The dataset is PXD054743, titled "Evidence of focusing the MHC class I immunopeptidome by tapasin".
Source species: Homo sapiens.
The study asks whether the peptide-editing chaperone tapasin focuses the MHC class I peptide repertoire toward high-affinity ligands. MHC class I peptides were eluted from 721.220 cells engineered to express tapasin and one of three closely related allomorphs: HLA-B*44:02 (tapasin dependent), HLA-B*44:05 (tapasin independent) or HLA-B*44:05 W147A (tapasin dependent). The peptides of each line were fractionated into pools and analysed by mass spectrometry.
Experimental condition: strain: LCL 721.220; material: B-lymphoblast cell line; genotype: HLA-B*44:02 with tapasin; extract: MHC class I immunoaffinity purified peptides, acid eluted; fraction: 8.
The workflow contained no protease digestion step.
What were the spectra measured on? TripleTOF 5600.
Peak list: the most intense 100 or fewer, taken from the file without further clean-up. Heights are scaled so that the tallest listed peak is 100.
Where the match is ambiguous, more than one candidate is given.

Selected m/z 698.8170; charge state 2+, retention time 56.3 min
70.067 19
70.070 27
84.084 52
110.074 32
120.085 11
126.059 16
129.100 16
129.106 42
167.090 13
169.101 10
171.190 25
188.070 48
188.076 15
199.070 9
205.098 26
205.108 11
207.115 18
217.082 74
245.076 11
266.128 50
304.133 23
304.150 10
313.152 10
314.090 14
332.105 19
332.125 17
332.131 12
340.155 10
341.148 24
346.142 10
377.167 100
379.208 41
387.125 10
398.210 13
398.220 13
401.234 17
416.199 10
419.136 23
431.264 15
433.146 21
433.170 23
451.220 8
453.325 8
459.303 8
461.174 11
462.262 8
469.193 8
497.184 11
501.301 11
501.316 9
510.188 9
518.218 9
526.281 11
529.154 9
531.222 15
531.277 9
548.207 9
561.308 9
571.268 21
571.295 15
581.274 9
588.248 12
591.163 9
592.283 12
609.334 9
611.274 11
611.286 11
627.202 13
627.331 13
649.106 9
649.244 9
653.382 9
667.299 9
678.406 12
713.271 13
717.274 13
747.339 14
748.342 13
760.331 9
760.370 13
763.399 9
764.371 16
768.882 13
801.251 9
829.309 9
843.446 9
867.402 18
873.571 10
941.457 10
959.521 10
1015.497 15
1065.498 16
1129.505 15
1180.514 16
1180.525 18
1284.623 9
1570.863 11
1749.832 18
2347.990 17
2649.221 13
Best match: SEDSFFLHQTW (prob. 99%)
Chemical formula: C65H85N15O20
Calculated monoisotopic mass: 1395.6095 Da
Precursor error: +7.1 ppm
Backbone bonds with an ion: 6 of 10
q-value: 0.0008
Protein match: Kinesin-like protein KIF24 (KIF24, Q5T7B8)
Location: 851-861
Stretches of unproven order: S1-E2, H8-T10
Explained peaks: 110.074 = imm(H), 199.070 = b_2-H2O, 205.098 = y_1, 217.082 = b_2, 314.090 = b_3-H2O, 332.105 = b_3, 416.199 = y_3-H2O, 419.136 = b_4, 548.207 = b_5-H2O, 571.268 = y_4, 588.248 = b_10-NH3++, 713.271 = b_6, 1065.498 = y_8, 1180.525 = y_9